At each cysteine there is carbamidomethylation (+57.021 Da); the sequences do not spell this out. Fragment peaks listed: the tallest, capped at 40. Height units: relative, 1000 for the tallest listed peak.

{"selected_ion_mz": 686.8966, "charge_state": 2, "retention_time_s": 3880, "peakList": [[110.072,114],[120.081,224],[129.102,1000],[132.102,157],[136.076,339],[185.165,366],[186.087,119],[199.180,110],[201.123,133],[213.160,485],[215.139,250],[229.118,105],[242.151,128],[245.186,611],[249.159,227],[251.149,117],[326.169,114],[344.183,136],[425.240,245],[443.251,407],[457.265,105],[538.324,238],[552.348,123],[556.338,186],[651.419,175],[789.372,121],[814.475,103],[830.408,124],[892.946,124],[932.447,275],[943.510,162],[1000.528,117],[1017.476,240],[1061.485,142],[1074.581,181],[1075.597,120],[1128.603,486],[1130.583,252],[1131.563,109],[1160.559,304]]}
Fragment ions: y1+ at 132.102; y2+ at 245.186; y10+ at 1074.581; b6+ at 552.348; b7+ at 651.419; b8+ at 814.475; b9+ at 943.510; b11+ at 1128.603; imm Y at 136.076
Possible peptides:
- GLKPGVVYEGQLI - very strong
Cleavages seen: 7 of 12
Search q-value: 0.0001
Peptide ends: one end was not made by the enzyme
Order not shown by the fragments: G1-K3, P4-V6, G10-Q11

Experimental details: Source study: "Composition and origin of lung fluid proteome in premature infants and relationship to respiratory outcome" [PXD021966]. This one is from Homo sapiens. Sample details: material: tracheal aspirate; clinical group: intubated premature infant with lung injury. Enzyme: trypsin. Run on Q Exactive, fragmented with HCD.